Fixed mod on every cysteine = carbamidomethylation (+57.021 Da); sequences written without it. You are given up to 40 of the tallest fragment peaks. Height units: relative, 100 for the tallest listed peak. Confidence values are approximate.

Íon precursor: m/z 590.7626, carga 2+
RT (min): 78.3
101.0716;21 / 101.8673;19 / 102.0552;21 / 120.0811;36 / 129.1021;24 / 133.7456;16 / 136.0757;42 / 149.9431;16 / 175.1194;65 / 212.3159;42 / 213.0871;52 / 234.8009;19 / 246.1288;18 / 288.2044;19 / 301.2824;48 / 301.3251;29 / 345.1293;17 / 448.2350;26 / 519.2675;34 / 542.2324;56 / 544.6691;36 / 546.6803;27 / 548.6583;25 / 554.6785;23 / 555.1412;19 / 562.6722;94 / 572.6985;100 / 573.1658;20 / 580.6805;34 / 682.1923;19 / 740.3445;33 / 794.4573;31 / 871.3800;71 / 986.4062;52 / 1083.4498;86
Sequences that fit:
1. PPDMYECLR - high, 99%
PTMs: only the fixed ones
Chemical formula: C50H77N13O16S2
Precursor error: +4.6 ppm
Cleavages seen: 7 of 8
Protein: Lumican (LUM, P51884)
Species: Homo sapiens
Observed mass: 1179.511 Da
Assigned peaks: 102.0552 is immonium E | 136.0757 is immonium Y | 175.1194 is y1 | 288.2044 is y2 | 448.2350 is y3 | 542.2324 is y8++ | 740.3445 is y5 | 871.3800 is y6 | 986.4062 is y7 | 1083.4498 is y8

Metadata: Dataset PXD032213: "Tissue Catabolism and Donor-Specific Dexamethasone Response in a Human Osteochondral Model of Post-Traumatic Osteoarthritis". The sample originates from Homo sapiens. Sample conditions: material: articular cartilage; clinical group: normal (Collins grade 0-1); treatment: no treatment; time: 21 days culture; medium: low-glucose phenol red-free DMEM. The digestion used trypsin. Mass spectrometer Q Exactive HF-X, fragmentation HCD.